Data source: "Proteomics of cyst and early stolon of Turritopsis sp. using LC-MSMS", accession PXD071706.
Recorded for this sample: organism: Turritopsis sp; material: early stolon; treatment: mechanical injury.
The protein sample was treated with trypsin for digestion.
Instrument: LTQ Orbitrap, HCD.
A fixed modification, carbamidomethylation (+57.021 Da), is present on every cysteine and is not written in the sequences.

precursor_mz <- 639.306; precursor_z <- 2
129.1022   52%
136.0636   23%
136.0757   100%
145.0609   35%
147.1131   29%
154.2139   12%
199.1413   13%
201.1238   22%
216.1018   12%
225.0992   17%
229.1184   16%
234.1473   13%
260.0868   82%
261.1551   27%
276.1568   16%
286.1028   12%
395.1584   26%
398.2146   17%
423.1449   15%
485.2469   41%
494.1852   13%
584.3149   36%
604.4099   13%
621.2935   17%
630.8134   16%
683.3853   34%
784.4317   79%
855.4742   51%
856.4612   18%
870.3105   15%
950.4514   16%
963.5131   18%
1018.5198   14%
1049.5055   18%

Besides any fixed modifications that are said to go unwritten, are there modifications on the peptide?
No, nothing to report.

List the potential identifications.
SGDYATVVSHNK
Confidence in the match: firm, 99%
Next best: none

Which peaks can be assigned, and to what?
129.1022: y1-H2O, 136.0757: Y immonium, 145.0609: b2, 147.1131: y1, 201.1238: int. TV, 225.0992: int. SH, 260.0868: b3, 261.1551: y2, 395.1584: a4, 398.2146: y3, 423.1449: b4, 485.2469: y4, 494.1852: b5, 584.3149: y5, 683.3853: y6, 784.4317: y7, 855.4742: y8, 1018.5198: y9